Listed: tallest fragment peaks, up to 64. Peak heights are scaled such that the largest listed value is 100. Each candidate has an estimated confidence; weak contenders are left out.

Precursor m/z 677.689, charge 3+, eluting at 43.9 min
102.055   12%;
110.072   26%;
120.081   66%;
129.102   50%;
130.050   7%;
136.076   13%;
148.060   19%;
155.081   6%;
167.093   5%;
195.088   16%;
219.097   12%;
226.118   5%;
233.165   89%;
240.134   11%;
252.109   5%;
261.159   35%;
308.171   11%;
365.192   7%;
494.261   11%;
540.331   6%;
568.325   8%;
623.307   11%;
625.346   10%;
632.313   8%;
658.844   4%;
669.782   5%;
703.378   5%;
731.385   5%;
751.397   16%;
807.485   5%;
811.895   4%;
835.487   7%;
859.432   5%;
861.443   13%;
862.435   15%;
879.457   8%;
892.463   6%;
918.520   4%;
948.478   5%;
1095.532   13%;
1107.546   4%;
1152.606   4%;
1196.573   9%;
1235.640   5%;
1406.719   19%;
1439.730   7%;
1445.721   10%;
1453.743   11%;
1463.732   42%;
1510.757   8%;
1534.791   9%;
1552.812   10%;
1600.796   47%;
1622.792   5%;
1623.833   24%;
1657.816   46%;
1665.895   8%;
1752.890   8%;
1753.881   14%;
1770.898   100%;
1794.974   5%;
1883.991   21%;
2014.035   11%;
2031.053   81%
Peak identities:
148.060  y1
219.097  y2
494.261  y4
623.307  y5
751.397  y6
879.457  y7
1095.532  y9
1196.573  y10
1406.719  y12
1463.732  y13
1600.796  y14
1657.816  y15
1770.898  y16
261.159  b2
568.325  b5
625.346  b6
835.487  b8
1152.606  b11
1665.895  b15
1883.991  b17
130.050  y1-H2O
861.443  y7-H2O
862.435  y7-NH3
1445.721  y13-H2O
1752.890  y16-H2O
1753.881  y16-NH3
918.520  b9-H2O
233.165  a2
540.331  a5
807.485  a8
2031.053  p
155.081  internal GP
167.093  internal GH-CO
195.088  internal GH
252.109  internal GHG
308.171  internal LGH
365.192  internal LGHG
102.055  Imm-E
110.072  Imm-H
120.081  Imm-F
Leading candidate: FILGHGPLTSEQKEKFAE [99%]
Elemental formula: C93H143N23O28 | Bonds covered: 14 of 17 | Protein match: Odorant-binding protein 1a (Obp1a, Q9D3H2) | Protein positions: 123-140

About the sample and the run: Taxonomy: Mus musculus. Peptidomics of mouse enteroendocrine cells (FACS-purified NeuroD1/YFP-positive cells), gastrointestinal tissue and primary intestinal culture supernatants to identify novel gut-derived peptides. Designs include regional comparison along the gut, basal versus forskolin/IBMX/glucose-stimulated secretion, and lean versus high fat diet-fed mice. Selected candidate peptides were then tested in vivo for effects on glucose tolerance. The samples were not digested with a protease. The instrument was Q Exactive.